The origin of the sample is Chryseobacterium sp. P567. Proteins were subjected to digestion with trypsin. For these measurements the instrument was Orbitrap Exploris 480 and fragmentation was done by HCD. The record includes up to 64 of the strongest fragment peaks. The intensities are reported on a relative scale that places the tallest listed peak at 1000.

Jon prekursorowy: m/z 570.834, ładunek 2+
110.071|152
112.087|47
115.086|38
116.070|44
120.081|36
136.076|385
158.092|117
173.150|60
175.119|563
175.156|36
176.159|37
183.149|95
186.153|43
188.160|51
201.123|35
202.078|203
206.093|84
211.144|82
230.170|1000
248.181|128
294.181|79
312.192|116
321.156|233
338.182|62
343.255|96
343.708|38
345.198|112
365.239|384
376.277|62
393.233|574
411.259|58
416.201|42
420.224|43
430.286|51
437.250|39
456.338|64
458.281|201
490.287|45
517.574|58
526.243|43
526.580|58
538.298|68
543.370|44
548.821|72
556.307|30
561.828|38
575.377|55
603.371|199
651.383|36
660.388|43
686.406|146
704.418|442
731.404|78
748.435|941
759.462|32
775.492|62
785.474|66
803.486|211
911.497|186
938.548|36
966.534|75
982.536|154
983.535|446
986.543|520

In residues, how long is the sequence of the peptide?
7 residues.

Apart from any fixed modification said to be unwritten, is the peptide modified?
Yes. To be listed: a TMT 6/10/11-plex tag on the N-terminus.

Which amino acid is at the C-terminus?
Arginine, R.

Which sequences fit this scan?
[+229.1629]-YPITVYR (secure)

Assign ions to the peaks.
112.087 (R-NH3 immonium), 136.076 (Y immonium), 158.092 (y1-NH3), 175.119 (y1), 183.149 (int. PI-CO), 201.123 (int. TV), 211.144 (int. PI), 230.170 (intact tag), 294.181 (int. PIT-H2O), 312.192 (int. PIT), 321.156 (y2-NH3), 338.182 (y2), 365.239 (a1), 393.233 (b1), 411.259 (int. PITV), 420.224 (y3-NH3), 437.250 (y3), 490.287 (b2), 538.298 (y4), 561.828 (precursor-H2O++), 575.377 (a3), 603.371 (b3), 651.383 (y5), 686.406 (b4-H2O), 704.418 (b4), 731.404 (y6-NH3), 748.435 (y6), 775.492 (a5), 785.474 (b5-H2O), 803.486 (b5)

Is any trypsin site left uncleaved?
The peptide contains none.

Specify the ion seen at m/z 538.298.
m/z 538.298: y4, the last 4 residues (TVYR), charge 1+.

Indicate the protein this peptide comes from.
Plasmid pRiA4b Orf3-like domain-containing protein (EU348_04250, A0A411DJ87, Chryseobacterium indologenes), residues 119 to 125; number of other genes with the same peptide: 5.